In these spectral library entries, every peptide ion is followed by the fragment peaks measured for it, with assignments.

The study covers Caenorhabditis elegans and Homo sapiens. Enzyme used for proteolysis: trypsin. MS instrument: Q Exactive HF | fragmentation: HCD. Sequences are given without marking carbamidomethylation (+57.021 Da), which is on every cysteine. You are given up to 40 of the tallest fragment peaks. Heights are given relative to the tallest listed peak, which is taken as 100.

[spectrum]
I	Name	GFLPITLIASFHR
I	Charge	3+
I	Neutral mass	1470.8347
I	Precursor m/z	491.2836
303.644 100 | 177.102 94 a2 | 183.148 86 int LP-CO | 120.081 62 immonium F | 944.525 50 y8 | 205.097 38 b2 | 617.313 31 y5 | 730.400 26 y6 | 211.144 24 int LP | 312.189 23 int PIT |
175.119 23 y1 | 843.486 18 y7 | 187.144 17 | 546.275 15 y4 | 260.642 11 | 425.277 11 int LPIT | 408.272 10
Assignment confidence: 0.99